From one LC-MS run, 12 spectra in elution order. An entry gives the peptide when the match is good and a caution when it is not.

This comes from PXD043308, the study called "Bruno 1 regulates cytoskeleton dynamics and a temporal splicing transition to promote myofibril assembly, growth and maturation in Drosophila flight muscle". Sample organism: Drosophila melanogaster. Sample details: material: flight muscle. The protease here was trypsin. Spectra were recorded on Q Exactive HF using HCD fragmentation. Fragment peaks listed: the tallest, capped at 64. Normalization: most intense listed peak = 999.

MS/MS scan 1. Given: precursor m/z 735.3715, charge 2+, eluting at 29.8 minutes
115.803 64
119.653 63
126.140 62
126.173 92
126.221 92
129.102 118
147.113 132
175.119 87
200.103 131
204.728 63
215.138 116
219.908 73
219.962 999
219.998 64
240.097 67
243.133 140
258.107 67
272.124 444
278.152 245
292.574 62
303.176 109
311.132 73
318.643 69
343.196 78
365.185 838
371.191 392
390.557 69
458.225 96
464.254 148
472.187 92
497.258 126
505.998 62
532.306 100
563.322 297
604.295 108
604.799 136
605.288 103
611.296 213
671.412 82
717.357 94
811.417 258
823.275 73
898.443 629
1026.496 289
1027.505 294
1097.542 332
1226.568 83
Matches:
- IEQAQSSLNGHGAR with an M+2 precursor: 99%
Modified residues: none | Monoisotopic mass: 1466.7226 Da | Protein match: Uncharacterized protein, isoform D (Dmel\CG18304, M9PCE3) | Residues: 1282-1295 | Protein's organism: Drosophila melanogaster
Explained peaks:
115.803 64 unknown
119.653 63 unknown
126.140 62 unknown
126.173 92 unknown
126.221 92 unknown
129.102 118 unknown
147.113 132 unknown
175.119 87 y1
200.103 131 unknown
204.728 63 unknown
215.138 116 a2
219.908 73 unknown
219.962 999 unknown
219.998 64 unknown
240.097 67 unknown
243.133 140 b2
258.107 67 unknown
272.124 444 unknown
278.152 245 unknown
292.574 62 unknown
303.176 109 y3
311.132 73 unknown
318.643 69 unknown
343.196 78 a3
365.185 838 unknown
371.191 392 b3
390.557 69 unknown
458.225 96 unknown
464.254 148 unknown
472.187 92 unknown
497.258 126 y5
505.998 62 unknown
532.306 100 unknown
563.322 297 unknown
604.295 108 y12-H2O²⁺
604.799 136 y12-NH3²⁺
605.288 103 unknown
611.296 213 y6
671.412 82 unknown
717.357 94 unknown
811.417 258 y8
823.275 73 unknown
898.443 629 y9
1026.496 289 y10
1027.505 294 y10 13C
1097.542 332 y11
1226.568 83 unknown

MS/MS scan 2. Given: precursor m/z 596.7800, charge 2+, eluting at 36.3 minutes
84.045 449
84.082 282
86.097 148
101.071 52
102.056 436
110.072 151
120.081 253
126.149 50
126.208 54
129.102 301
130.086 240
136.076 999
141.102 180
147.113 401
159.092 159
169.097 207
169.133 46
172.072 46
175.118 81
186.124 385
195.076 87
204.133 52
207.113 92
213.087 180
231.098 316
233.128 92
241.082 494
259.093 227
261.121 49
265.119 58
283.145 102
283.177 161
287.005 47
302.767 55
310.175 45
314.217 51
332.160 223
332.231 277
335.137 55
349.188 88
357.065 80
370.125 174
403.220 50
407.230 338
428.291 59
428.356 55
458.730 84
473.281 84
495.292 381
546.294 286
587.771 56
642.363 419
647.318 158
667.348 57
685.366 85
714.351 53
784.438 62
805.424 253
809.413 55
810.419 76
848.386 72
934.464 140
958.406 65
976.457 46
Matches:
- EEEYFYK(+57.02)K: 75%
- none of these: 25%
Explained peaks:
84.045 449 imm. E-H2O
84.082 282 imm. K-NH3
86.097 148 unknown
101.071 52 unknown
102.056 436 a1
110.072 151 unknown
120.081 253 imm. F
126.149 50 unknown
126.208 54 unknown
129.102 301 y1-H2O
130.086 240 y1-NH3
136.076 999 imm. Y
141.102 180 unknown
147.113 401 y1
159.092 159 unknown
169.097 207 unknown
169.133 46 unknown
172.072 46 unknown
175.118 81 unknown
186.124 385 unknown
195.076 87 unknown
204.133 52 unknown
207.113 92 unknown
213.087 180 unknown
231.098 316 a2
233.128 92 unknown
241.082 494 b2-H2O
259.093 227 b2
261.121 49 unknown
265.119 58 unknown
283.145 102 unknown
283.177 161 unknown
287.005 47 unknown
302.767 55 unknown
310.175 45 unknown
314.217 51 y2-H2O
332.160 223 unknown
332.231 277 y2
335.137 55 unknown
349.188 88 int(YK(+57.02))
357.065 80 unknown
370.125 174 b3-H2O
403.220 50 y5²⁺
407.230 338 unknown
428.291 59 unknown
428.356 55 unknown
458.730 84 y6-H2O²⁺
473.281 84 unknown
495.292 381 y3
546.294 286 unknown
587.771 56 p-H2O²⁺
642.363 419 y4
647.318 158 unknown
667.348 57 unknown
685.366 85 unknown
714.351 53 unknown
784.438 62 unknown
805.424 253 y5
809.413 55 unknown
810.419 76 unknown
848.386 72 unknown
934.464 140 y6
958.406 65 unknown
976.457 46 unknown

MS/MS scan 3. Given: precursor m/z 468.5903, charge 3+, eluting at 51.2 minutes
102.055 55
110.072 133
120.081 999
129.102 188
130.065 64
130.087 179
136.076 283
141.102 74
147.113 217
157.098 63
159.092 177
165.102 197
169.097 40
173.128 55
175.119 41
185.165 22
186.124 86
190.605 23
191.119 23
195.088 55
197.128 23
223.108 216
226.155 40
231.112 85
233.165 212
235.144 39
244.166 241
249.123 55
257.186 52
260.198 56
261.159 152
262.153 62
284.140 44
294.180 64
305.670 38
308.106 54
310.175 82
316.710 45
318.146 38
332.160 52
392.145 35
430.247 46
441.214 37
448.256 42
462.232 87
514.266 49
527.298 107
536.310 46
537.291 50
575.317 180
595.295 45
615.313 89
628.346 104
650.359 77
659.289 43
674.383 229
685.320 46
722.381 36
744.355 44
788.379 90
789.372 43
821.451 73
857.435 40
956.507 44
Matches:
- (+57.02)-VYKVLETGFYK: 50%
- VYK(+57.02)VLETGFYK: 25%
- none of these: 25%
Too few site-determining ions to place the modification firmly.
Explained peaks under the best match:
102.055 55 imm. E
110.072 133 unknown
120.081 999 imm. F
129.102 188 a1
130.065 64 unknown
130.087 179 y1-NH3
136.076 283 imm. Y
141.102 74 unknown
147.113 217 y1
157.098 63 b1
159.092 177 unknown
165.102 197 unknown
169.097 40 unknown
173.128 55 unknown
175.119 41 unknown
185.165 22 unknown
186.124 86 unknown
190.605 23 unknown
191.119 23 unknown
195.088 55 unknown
197.128 23 unknown
223.108 216 unknown
226.155 40 unknown
231.112 85 unknown
233.165 212 unknown
235.144 39 unknown
244.166 241 unknown
249.123 55 y4-NH3²⁺
257.186 52 unknown
260.198 56 unknown
261.159 152 unknown
262.153 62 unknown
284.140 44 unknown
294.180 64 unknown
305.670 38 unknown
308.106 54 unknown
310.175 82 y2
316.710 45 unknown
318.146 38 unknown
332.160 52 unknown
392.145 35 unknown
430.247 46 b3-H2O
441.214 37 unknown
448.256 42 b3
462.232 87 unknown
514.266 49 y4
527.298 107 unknown
536.310 46 unknown
537.291 50 unknown
575.317 180 unknown
595.295 45 unknown
615.313 89 y5
628.346 104 unknown
650.359 77 unknown
659.289 43 unknown
674.383 229 unknown
685.320 46 unknown
722.381 36 unknown
744.355 44 y6
788.379 90 unknown
789.372 43 unknown
821.451 73 unknown
857.435 40 y7
956.507 44 y8

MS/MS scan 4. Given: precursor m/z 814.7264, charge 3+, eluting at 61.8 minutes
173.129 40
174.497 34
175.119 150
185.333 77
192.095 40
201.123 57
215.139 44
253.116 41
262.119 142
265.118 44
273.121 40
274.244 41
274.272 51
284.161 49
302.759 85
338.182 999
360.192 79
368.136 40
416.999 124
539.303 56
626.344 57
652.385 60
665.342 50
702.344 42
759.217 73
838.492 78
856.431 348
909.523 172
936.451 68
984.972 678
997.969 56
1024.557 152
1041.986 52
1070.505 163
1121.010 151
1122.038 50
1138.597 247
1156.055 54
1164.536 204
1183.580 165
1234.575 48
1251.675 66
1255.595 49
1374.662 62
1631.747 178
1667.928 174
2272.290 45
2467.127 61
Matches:
- ISTGNPC(+57.02)PIC(+57.02)RDEYLVLDYR with an M+1 precursor: 90%
Modified residues: carbamidomethylation on C7 and carbamidomethylation on C10 | Monoisotopic mass: 2440.1515 Da | Protein match: Small ribosomal subunit protein mS40 (mRpS18B, Q9VIN9) | Residues: 117-136 | Protein's organism: Drosophila melanogaster
Explained peaks:
173.129 40 a2
174.497 34 unknown
175.119 150 y1
185.333 77 unknown
192.095 40 unknown
201.123 57 b2
215.139 44 unknown
253.116 41 unknown
262.119 142 unknown
265.118 44 unknown
273.121 40 int(TGN)
274.244 41 unknown
274.272 51 unknown
284.161 49 b3-H2O
302.759 85 unknown
338.182 999 y2
360.192 79 unknown
368.136 40 unknown
416.999 124 unknown
539.303 56 unknown
626.344 57 unknown
652.385 60 unknown
665.342 50 unknown
702.344 42 unknown
759.217 73 unknown
838.492 78 unknown
856.431 348 y13²⁺
909.523 172 unknown
936.451 68 y14²⁺
984.972 678 y15²⁺
997.969 56 unknown
1024.557 152 unknown
1041.986 52 y16²⁺
1070.505 163 y17²⁺
1121.010 151 y18²⁺
1122.038 50 unknown
1138.597 247 unknown
1156.055 54 unknown
1164.536 204 y19²⁺
1183.580 165 unknown
1234.575 48 unknown
1251.675 66 unknown
1255.595 49 unknown
1374.662 62 unknown
1631.747 178 unknown
1667.928 174 unknown
2272.290 45 unknown
2467.127 61 unknown

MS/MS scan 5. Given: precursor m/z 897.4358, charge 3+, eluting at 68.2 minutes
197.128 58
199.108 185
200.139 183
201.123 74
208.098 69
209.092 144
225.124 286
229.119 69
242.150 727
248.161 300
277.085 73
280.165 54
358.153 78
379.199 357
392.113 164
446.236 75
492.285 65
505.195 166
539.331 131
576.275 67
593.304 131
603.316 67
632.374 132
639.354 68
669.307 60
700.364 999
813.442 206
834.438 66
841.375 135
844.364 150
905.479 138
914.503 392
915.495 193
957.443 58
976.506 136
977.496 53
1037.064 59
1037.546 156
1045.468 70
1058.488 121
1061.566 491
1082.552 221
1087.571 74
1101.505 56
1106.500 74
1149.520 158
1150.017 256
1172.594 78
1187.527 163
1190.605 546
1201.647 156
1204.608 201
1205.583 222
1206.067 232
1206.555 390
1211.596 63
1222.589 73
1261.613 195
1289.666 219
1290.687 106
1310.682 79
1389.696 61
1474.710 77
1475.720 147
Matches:
- HITEM(+15.99)SELTEIGAGPMAAQIFGNAGK with an M+1 precursor: 90%
Modified residues: oxidation on M5 | Monoisotopic mass: 2688.2887 Da | Protein match: propanoyl-CoA C-acyltransferase (Dmel\CG17597, Q9VJ44) | Residues: 134-159 | Protein's organism: Drosophila melanogaster
Explained peaks:
197.128 58 unknown
199.108 185 unknown
200.139 183 unknown
201.123 74 unknown
208.098 69 unknown
209.092 144 unknown
225.124 286 unknown
229.119 69 unknown
242.150 727 unknown
248.161 300 unknown
277.085 73 unknown
280.165 54 unknown
358.153 78 b6²⁺
379.199 357 unknown
392.113 164 unknown
446.236 75 y5
492.285 65 unknown
505.195 166 unknown
539.331 131 unknown
576.275 67 y6-NH3
593.304 131 y6
603.316 67 unknown
632.374 132 unknown
639.354 68 unknown
669.307 60 unknown
700.364 999 unknown
813.442 206 unknown
834.438 66 y8
841.375 135 unknown
844.364 150 b7
905.479 138 y9
914.503 392 unknown
915.495 193 unknown
957.443 58 b8
976.506 136 y10
977.496 53 unknown
1037.064 59 unknown
1037.546 156 unknown
1045.468 70 unknown
1058.488 121 b9
1061.566 491 unknown
1082.552 221 unknown
1087.571 74 unknown
1101.505 56 unknown
1106.500 74 unknown
1149.520 158 unknown
1150.017 256 unknown
1172.594 78 unknown
1187.527 163 b10
1190.605 546 unknown
1201.647 156 unknown
1204.608 201 y12
1205.583 222 unknown
1206.067 232 unknown
1206.555 390 unknown
1211.596 63 unknown
1222.589 73 unknown
1261.613 195 y13
1289.666 219 unknown
1290.687 106 unknown
1310.682 79 unknown
1389.696 61 y15
1474.710 77 unknown
1475.720 147 unknown

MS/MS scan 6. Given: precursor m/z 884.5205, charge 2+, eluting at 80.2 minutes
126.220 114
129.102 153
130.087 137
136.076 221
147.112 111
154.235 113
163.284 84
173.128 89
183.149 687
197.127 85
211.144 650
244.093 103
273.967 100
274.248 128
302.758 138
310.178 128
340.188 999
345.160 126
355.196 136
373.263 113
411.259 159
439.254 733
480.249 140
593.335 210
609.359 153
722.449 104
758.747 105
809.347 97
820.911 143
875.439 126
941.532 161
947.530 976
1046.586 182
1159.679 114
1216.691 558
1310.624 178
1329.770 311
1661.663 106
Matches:
- PLEVLGLVPSAVITMTK: 99%
Modified residues: none | Monoisotopic mass: 1767.0216 Da
Explained peaks:
126.220 114 unknown
129.102 153 y1-H2O
130.087 137 y1-NH3
136.076 221 unknown
147.112 111 y1
154.235 113 unknown
163.284 84 unknown
173.128 89 unknown
183.149 687 a2
197.127 85 int(VP)
211.144 650 b2
244.093 103 unknown
273.967 100 unknown
274.248 128 unknown
302.758 138 unknown
310.178 128 unknown
340.188 999 b3
345.160 126 unknown
355.196 136 int(VPSA)
373.263 113 unknown
411.259 159 a4
439.254 733 b4
480.249 140 y4
593.335 210 y5
609.359 153 b6
722.449 104 b7
758.747 105 unknown
809.347 97 unknown
820.911 143 unknown
875.439 126 unknown
941.532 161 unknown
947.530 976 y9
1046.586 182 y10
1159.679 114 y11
1216.691 558 y12
1310.624 178 unknown
1329.770 311 y13
1661.663 106 unknown

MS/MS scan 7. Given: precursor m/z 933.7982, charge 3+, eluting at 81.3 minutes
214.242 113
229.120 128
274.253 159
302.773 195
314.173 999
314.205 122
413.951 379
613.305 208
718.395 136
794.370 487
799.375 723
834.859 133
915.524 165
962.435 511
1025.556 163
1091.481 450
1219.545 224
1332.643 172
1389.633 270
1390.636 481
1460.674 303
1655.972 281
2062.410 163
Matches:
- ALEIPGDQLEATVAGLQEYGEYQFR with an M+2 precursor: 90%
Modified residues: none | Monoisotopic mass: 2796.3606 Da | Protein match: Bent, isoform F (bt, D1YSG0) | Residues: 2850-2874 | Protein's organism: Drosophila melanogaster
Explained peaks:
214.242 113 unknown
229.120 128 unknown
274.253 159 unknown
302.773 195 unknown
314.173 999 b3
314.205 122 unknown
413.951 379 unknown
613.305 208 y4
718.395 136 unknown
794.370 487 unknown
799.375 723 y6
834.859 133 unknown
915.524 165 unknown
962.435 511 y7
1025.556 163 unknown
1091.481 450 y8
1219.545 224 y9
1332.643 172 y10
1389.633 270 y11
1390.636 481 y11 13C
1460.674 303 y12
1655.972 281 unknown
2062.410 163 unknown

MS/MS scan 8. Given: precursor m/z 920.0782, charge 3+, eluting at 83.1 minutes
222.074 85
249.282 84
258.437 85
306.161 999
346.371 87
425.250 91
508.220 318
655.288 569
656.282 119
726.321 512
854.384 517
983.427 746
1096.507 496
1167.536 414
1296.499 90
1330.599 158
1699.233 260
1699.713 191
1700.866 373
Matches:
- GPSYSIDTAC(+57.02)SSSLYALEQAFSDMR with an M+2 precursor: 90%
Modified residues: carbamidomethylation on C10 | Monoisotopic mass: 2755.2105 Da
Explained peaks:
222.074 85 unknown
249.282 84 unknown
258.437 85 unknown
306.161 999 y2
346.371 87 unknown
425.250 91 unknown
508.220 318 y4
655.288 569 y5
656.282 119 unknown
726.321 512 y6
854.384 517 y7
983.427 746 y8
1096.507 496 y9
1167.536 414 y10
1296.499 90 unknown
1330.599 158 y11
1699.233 260 unknown
1699.713 191 unknown
1700.866 373 unknown

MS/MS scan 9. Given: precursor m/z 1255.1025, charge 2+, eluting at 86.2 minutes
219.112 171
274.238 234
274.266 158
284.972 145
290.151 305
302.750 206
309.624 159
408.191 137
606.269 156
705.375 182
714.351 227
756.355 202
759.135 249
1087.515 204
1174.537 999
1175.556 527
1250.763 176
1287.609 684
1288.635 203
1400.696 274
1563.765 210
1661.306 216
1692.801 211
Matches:
- AFAYSYLEYLISNTSAYQEFK with an M+1 precursor: 90%
Modified residues: none | Monoisotopic mass: 2507.1897 Da | Protein match: Ubiquitin thioesterase otubain-like (CG4968, Q9VL00) | Residues: 79-99 | Protein's organism: Drosophila melanogaster
Explained peaks:
219.112 171 b2
274.238 234 unknown
274.266 158 unknown
284.972 145 unknown
290.151 305 b3
302.750 206 unknown
309.624 159 unknown
408.191 137 unknown
606.269 156 unknown
705.375 182 unknown
714.351 227 y5
756.355 202 unknown
759.135 249 unknown
1087.515 204 y9
1174.537 999 y10
1175.556 527 unknown
1250.763 176 unknown
1287.609 684 y11
1288.635 203 unknown
1400.696 274 y12
1563.765 210 y13
1661.306 216 unknown
1692.801 211 y14

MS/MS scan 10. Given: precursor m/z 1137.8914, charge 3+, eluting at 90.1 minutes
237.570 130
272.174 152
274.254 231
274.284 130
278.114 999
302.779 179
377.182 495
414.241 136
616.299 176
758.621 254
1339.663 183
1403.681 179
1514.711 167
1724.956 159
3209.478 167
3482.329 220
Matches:
- YNVIENTGNLDIDLLQQLTYNLC(+57.02)HM(+15.99)FPR with an M+1 precursor: 55%
- none of these: 45%
Explained peaks:
237.570 130 unknown
272.174 152 y2
274.254 231 unknown
274.284 130 unknown
278.114 999 b2
302.779 179 unknown
377.182 495 b3
414.241 136 unknown
616.299 176 unknown
758.621 254 unknown
1339.663 183 y22²⁺
1403.681 179 y11-CH4SO
1514.711 167 unknown
1724.956 159 unknown
3209.478 167 unknown
3482.329 220 unknown

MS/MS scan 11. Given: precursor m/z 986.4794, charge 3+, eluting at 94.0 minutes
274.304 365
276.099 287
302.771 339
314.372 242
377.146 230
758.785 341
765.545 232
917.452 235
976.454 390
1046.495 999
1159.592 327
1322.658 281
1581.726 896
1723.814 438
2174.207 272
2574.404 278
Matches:
- M(+15.99)QTLIDMAAQIAAGMAYLESQNYIHR with an M+2 precursor: 90%
Modified residues: oxidation on M1 | Monoisotopic mass: 2954.4089 Da | Protein match: Tyrosine-protein kinase Src42A (Src42A, Q9V9J3) | Residues: 344-369 | Protein's organism: Drosophila melanogaster
Explained peaks:
274.304 365 unknown
276.099 287 b2
302.771 339 unknown
314.372 242 unknown
377.146 230 b3
758.785 341 unknown
765.545 232 unknown
917.452 235 y7
976.454 390 unknown
1046.495 999 y8
1159.592 327 unknown
1322.658 281 unknown
1581.726 896 y13
1723.814 438 y15
2174.207 272 unknown
2574.404 278 unknown

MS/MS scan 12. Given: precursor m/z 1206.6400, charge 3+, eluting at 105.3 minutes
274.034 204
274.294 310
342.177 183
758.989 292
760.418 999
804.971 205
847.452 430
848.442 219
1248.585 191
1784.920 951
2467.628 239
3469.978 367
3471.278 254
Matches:
- NNLFC(+57.02)TLSELISLNIVPIINTNDAVSPPMFIR with an M+2 precursor: 60%
- none of these: 40%
Explained peaks:
274.034 204 unknown
274.294 310 unknown
342.177 183 b3
758.989 292 unknown
760.418 999 y6
804.971 205 unknown
847.452 430 y7
848.442 219 unknown
1248.585 191 unknown
1784.920 951 y16
2467.628 239 unknown
3469.978 367 unknown
3471.278 254 unknown